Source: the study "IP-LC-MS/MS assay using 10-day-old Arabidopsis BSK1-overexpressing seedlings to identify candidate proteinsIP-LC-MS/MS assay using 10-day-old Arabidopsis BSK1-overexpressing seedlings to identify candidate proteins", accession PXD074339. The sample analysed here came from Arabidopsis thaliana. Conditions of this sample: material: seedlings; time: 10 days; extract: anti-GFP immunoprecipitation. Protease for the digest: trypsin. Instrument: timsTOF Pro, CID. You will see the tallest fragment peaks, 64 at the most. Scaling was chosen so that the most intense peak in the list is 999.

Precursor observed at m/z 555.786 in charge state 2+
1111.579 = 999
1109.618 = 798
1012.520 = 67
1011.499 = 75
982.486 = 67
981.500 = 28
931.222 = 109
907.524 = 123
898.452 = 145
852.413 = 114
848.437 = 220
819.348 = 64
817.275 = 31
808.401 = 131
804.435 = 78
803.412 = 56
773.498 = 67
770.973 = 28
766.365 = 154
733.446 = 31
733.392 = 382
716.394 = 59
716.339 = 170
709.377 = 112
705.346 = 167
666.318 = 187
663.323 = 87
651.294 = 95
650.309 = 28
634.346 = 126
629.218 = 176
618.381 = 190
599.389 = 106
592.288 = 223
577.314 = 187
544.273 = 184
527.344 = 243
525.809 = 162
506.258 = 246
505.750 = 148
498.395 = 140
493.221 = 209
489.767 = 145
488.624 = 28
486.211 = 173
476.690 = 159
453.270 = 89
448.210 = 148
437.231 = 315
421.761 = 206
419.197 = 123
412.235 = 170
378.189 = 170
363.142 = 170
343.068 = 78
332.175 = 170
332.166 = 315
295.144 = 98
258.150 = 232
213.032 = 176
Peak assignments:
378.19 y3 +AC[+57.0215]K
493.22 y4 +D
592.29 y5 +V
663.32 y6 +A
332.17 y6^2+
848.44 y7 +K[+57.0215]
1011.50 y8 +Y
506.26 y8^2+
618.38 b5
733.39 b6 +D
804.44 b7 +A
Assignment: VYK[+57.0215]AVDAC[+57.0215]K [good, 90%]
Calculated monoisotopic mass: 1109.5539 Da; Bonds covered: 7 of 8; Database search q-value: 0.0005; Stretches of unproven order: C8-K9